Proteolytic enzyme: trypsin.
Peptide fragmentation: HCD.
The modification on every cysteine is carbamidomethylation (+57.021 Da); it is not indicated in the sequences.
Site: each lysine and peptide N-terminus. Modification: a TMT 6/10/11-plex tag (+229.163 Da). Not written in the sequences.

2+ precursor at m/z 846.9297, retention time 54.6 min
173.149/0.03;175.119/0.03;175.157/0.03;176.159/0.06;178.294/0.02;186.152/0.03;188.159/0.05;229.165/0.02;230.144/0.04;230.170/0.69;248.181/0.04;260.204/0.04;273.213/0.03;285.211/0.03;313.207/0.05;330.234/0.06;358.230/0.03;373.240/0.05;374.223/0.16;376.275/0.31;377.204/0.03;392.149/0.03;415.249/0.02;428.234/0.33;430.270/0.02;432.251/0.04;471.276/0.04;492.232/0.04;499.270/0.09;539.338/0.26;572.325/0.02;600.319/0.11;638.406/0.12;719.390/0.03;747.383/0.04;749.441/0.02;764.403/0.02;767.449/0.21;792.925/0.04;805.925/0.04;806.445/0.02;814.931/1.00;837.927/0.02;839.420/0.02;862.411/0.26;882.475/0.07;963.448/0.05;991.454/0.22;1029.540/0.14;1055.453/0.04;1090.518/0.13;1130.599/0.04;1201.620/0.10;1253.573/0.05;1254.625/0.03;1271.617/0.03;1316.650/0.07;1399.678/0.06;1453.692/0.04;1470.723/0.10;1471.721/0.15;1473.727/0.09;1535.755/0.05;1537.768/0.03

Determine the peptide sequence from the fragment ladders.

The precursor appears at m/z 846.9297 with charge 2+; its neutral mass is 1691.845 Da.

Series: y; read from: C-terminus; start: water plus a proton (19.018):
y1 376.275: +357.257 = K(+229.16)
y2 539.338: +163.063 = Y
y3 638.406: +99.068 = V
y4 767.449: +129.043 = E
y5 882.475: +115.026 = D
y6 1029.540: +147.065 = F
y7 1130.599: +101.059 = T
y8 1201.620: +71.021 = A
y9 1316.650: +115.030 = D
Going from the last y ion to the whole peptide (MH+): 376.20 = M(+15.99) with the terminal +229.16

Take a proton (1.007) as the start and read the b series from the N-terminus:
b1 377.204: +376.197 = M(+15.99) with the terminal +229.16
b2 492.232: +115.028 = D
b 1055.453: +563.221 = residues not identified by this step
Between the last b ion and the whole peptide (MH+ - H2O): 619.39 = residues not identified by this step

The peptide matched here is M[Oxidation]DATFDEVYK; its mass is calculated as 1691.848 Da.

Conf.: 0.99
Peaks accounted for: 814.931: prec-CH4SO++; 230.170: whole tag; 428.234: b2-CH4SO+; 376.275: y1+; 862.411: b6-CH4SO+; 539.338: y2+; 991.454: b7-CH4SO+; 767.449: y4+; 1029.540: y6+; 1090.518: b8-CH4SO+; 638.406: y3+; 600.319: b4-CH4SO+; 1201.620: y8+; 499.270: b3-CH4SO+; 882.475: y5+; 1316.650: y9+; 1130.599: y7+; 492.232: b2+; 1055.453: b7+; 747.383: b5-CH4SO+; 377.204: b1+; 837.927: prec-H2O++; 749.441: y4-H2O+